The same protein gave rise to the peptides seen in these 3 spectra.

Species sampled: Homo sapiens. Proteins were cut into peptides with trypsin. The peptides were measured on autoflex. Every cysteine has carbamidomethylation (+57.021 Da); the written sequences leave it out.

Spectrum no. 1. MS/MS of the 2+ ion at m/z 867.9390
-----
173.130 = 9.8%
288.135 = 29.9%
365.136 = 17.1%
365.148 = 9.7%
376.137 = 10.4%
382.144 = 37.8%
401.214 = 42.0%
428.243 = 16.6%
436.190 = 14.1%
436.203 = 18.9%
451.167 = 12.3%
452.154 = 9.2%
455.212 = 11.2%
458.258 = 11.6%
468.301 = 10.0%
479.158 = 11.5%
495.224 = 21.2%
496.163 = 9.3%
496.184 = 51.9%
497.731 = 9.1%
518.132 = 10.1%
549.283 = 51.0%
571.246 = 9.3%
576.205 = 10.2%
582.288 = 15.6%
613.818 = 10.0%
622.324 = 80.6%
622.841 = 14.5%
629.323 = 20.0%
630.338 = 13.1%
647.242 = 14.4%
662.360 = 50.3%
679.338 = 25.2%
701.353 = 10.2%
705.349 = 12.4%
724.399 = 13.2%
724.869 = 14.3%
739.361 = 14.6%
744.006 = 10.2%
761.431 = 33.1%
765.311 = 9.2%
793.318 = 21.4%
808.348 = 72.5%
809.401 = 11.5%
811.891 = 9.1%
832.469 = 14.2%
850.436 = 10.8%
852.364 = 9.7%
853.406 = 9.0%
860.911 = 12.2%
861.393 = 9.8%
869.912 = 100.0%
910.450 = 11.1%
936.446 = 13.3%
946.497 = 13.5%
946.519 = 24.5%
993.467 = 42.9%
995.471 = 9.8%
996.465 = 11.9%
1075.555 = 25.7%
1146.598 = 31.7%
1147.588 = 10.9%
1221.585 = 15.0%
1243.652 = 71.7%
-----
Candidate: TWLIDLGKPTDCSTK
How sure: confident, 99%
Could also be: -
Ion assignments:
-----
173.130 = 9.8% [n/a]
288.135 = 29.9% [b_2]
365.136 = 17.1% [n/a]
365.148 = 9.7% [n/a]
376.137 = 10.4% [n/a]
382.144 = 37.8% [n/a]
401.214 = 42.0% [b_3]
428.243 = 16.6% [n/a]
436.190 = 14.1% [n/a]
436.203 = 18.9% [n/a]
451.167 = 12.3% [n/a]
452.154 = 9.2% [n/a]
455.212 = 11.2% [n/a]
458.258 = 11.6% [n/a]
468.301 = 10.0% [n/a]
479.158 = 11.5% [n/a]
495.224 = 21.2% [y_4]
496.163 = 9.3% [n/a]
496.184 = 51.9% [n/a]
497.731 = 9.1% [n/a]
518.132 = 10.1% [n/a]
549.283 = 51.0% [n/a]
571.246 = 9.3% [n/a]
576.205 = 10.2% [n/a]
582.288 = 15.6% [n/a]
613.818 = 10.0% [n/a]
622.324 = 80.6% [n/a]
622.841 = 14.5% [n/a]
629.323 = 20.0% [b_5]
630.338 = 13.1% [n/a]
647.242 = 14.4% [n/a]
662.360 = 50.3% [n/a]
679.338 = 25.2% [n/a]
701.353 = 10.2% [n/a]
705.349 = 12.4% [n/a]
724.399 = 13.2% [b_6-H2O]
724.869 = 14.3% [n/a]
739.361 = 14.6% [n/a]
744.006 = 10.2% [n/a]
761.431 = 33.1% [n/a]
765.311 = 9.2% [n/a]
793.318 = 21.4% [n/a]
808.348 = 72.5% [y_7]
809.401 = 11.5% [n/a]
811.891 = 9.1% [n/a]
832.469 = 14.2% [n/a]
850.436 = 10.8% [n/a]
852.364 = 9.7% [n/a]
853.406 = 9.0% [n/a]
860.911 = 12.2% [n/a]
861.393 = 9.8% [n/a]
869.912 = 100.0% [n/a]
910.450 = 11.1% [n/a]
936.446 = 13.3% [y_8]
946.497 = 13.5% [n/a]
946.519 = 24.5% [n/a]
993.467 = 42.9% [y_9]
995.471 = 9.8% [n/a]
996.465 = 11.9% [n/a]
1075.555 = 25.7% [n/a]
1146.598 = 31.7% [n/a]
1147.588 = 10.9% [n/a]
1221.585 = 15.0% [y_11]
1243.652 = 71.7% [n/a]
-----

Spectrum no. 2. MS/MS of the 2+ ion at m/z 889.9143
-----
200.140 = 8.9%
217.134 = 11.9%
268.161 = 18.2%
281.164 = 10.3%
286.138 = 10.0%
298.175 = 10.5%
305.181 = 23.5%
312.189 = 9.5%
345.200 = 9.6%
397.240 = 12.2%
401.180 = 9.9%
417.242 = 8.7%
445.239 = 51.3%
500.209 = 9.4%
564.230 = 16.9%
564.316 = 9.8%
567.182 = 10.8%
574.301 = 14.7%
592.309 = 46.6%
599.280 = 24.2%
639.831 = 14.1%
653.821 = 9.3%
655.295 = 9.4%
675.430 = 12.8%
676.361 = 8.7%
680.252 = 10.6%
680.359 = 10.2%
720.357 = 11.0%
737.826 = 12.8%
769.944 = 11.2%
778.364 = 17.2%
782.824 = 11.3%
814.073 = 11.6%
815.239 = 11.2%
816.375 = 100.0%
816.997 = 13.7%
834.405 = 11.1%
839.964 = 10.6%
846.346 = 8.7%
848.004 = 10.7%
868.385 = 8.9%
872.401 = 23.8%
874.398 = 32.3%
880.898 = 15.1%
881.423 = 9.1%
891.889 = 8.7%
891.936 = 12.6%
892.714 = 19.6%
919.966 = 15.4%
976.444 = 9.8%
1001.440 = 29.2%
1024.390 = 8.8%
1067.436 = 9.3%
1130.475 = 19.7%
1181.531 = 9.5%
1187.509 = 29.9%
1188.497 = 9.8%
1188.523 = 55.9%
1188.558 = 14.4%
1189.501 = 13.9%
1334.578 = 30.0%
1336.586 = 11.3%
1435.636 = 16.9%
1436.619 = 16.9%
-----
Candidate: FPVTFGEECLYMSAK
How sure: confident, 99%
Could also be: -
Ion assignments:
-----
200.140 = 8.9% [y_2-H2O]
217.134 = 11.9% [a_2]
268.161 = 18.2% [n/a]
281.164 = 10.3% [n/a]
286.138 = 10.0% [n/a]
298.175 = 10.5% [PVT internal]
305.181 = 23.5% [y_3]
312.189 = 9.5% [n/a]
345.200 = 9.6% [n/a]
397.240 = 12.2% [n/a]
401.180 = 9.9% [n/a]
417.242 = 8.7% [n/a]
445.239 = 51.3% [b_4]
500.209 = 9.4% [n/a]
564.230 = 16.9% [n/a]
564.316 = 9.8% [a_5]
567.182 = 10.8% [n/a]
574.301 = 14.7% [b_5-H2O]
592.309 = 46.6% [b_5]
599.280 = 24.2% [y_5]
639.831 = 14.1% [n/a]
653.821 = 9.3% [n/a]
655.295 = 9.4% [n/a]
675.430 = 12.8% [n/a]
676.361 = 8.7% [n/a]
680.252 = 10.6% [n/a]
680.359 = 10.2% [n/a]
720.357 = 11.0% [n/a]
737.826 = 12.8% [n/a]
769.944 = 11.2% [n/a]
778.364 = 17.2% [b_7]
782.824 = 11.3% [n/a]
814.073 = 11.6% [n/a]
815.239 = 11.2% [n/a]
816.375 = 100.0% [y_14++]
816.997 = 13.7% [n/a]
834.405 = 11.1% [n/a]
839.964 = 10.6% [n/a]
846.346 = 8.7% [n/a]
848.004 = 10.7% [n/a]
868.385 = 8.9% [n/a]
872.401 = 23.8% [y_7]
874.398 = 32.3% [n/a]
880.898 = 15.1% [precursor-H2O++]
881.423 = 9.1% [n/a]
891.889 = 8.7% [n/a]
891.936 = 12.6% [n/a]
892.714 = 19.6% [n/a]
919.966 = 15.4% [n/a]
976.444 = 9.8% [n/a]
1001.440 = 29.2% [y_8]
1024.390 = 8.8% [n/a]
1067.436 = 9.3% [b_9]
1130.475 = 19.7% [y_9]
1181.531 = 9.5% [n/a]
1187.509 = 29.9% [y_10]
1188.497 = 9.8% [n/a]
1188.523 = 55.9% [n/a]
1188.558 = 14.4% [n/a]
1189.501 = 13.9% [n/a]
1334.578 = 30.0% [y_11]
1336.586 = 11.3% [n/a]
1435.636 = 16.9% [y_12]
1436.619 = 16.9% [n/a]
-----

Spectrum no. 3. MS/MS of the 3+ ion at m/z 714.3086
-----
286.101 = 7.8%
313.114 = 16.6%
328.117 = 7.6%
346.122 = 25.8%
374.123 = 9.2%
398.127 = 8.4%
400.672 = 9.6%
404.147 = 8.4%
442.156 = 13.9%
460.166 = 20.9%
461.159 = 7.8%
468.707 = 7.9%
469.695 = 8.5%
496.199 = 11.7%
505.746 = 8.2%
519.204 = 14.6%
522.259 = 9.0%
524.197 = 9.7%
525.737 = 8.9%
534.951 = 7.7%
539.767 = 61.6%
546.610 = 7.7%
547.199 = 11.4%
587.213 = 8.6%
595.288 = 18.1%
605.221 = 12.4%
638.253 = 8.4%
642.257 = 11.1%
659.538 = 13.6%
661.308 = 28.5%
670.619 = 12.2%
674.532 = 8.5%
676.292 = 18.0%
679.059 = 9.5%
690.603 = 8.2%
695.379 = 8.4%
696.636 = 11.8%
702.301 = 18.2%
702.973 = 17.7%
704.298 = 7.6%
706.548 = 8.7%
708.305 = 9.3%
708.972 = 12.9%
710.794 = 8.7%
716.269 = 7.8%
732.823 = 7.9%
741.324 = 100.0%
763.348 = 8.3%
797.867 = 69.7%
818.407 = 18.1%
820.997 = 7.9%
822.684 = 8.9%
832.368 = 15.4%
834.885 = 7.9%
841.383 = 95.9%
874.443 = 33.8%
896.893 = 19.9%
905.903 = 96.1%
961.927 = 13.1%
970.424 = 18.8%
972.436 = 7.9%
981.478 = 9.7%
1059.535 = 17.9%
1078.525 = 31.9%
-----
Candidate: GGSEESLCDQPYHEIYTR
How sure: confident, 99%
Could also be: -
Ion assignments:
-----
286.101 = 7.8% [n/a]
313.114 = 16.6% [b_4-H2O]
328.117 = 7.6% [n/a]
346.122 = 25.8% [SEE internal]
374.123 = 9.2% [n/a]
398.127 = 8.4% [n/a]
400.672 = 9.6% [n/a]
404.147 = 8.4% [n/a]
442.156 = 13.9% [b_5-H2O]
460.166 = 20.9% [b_5]
461.159 = 7.8% [n/a]
468.707 = 7.9% [n/a]
469.695 = 8.5% [n/a]
496.199 = 11.7% [n/a]
505.746 = 8.2% [n/a]
519.204 = 14.6% [a_6]
522.259 = 9.0% [n/a]
524.197 = 9.7% [n/a]
525.737 = 8.9% [n/a]
534.951 = 7.7% [n/a]
539.767 = 61.6% [y_8++]
546.610 = 7.7% [n/a]
547.199 = 11.4% [b_6]
587.213 = 8.6% [n/a]
595.288 = 18.1% [y_9-NH3++]
605.221 = 12.4% [n/a]
638.253 = 8.4% [n/a]
642.257 = 11.1% [n/a]
659.538 = 13.6% [n/a]
661.308 = 28.5% [y_10++]
670.619 = 12.2% [n/a]
674.532 = 8.5% [n/a]
676.292 = 18.0% [y_16+++]
679.059 = 9.5% [n/a]
690.603 = 8.2% [n/a]
695.379 = 8.4% [n/a]
696.636 = 11.8% [n/a]
702.301 = 18.2% [n/a]
702.973 = 17.7% [n/a]
704.298 = 7.6% [n/a]
706.548 = 8.7% [n/a]
708.305 = 9.3% [precursor-H2O+++]
708.972 = 12.9% [n/a]
710.794 = 8.7% [n/a]
716.269 = 7.8% [n/a]
732.823 = 7.9% [n/a]
741.324 = 100.0% [y_11++]
763.348 = 8.3% [n/a]
797.867 = 69.7% [y_12++]
818.407 = 18.1% [y_6]
820.997 = 7.9% [n/a]
822.684 = 8.9% [n/a]
832.368 = 15.4% [n/a]
834.885 = 7.9% [n/a]
841.383 = 95.9% [y_13++]
874.443 = 33.8% [n/a]
896.893 = 19.9% [y_14-H2O++]
905.903 = 96.1% [y_14++]
961.927 = 13.1% [n/a]
970.424 = 18.8% [y_15++]
972.436 = 7.9% [n/a]
981.478 = 9.7% [y_7]
1059.535 = 17.9% [n/a]
1078.525 = 31.9% [y_8]
-----

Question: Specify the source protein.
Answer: Lymphocyte antigen 75 (LY75, O60449).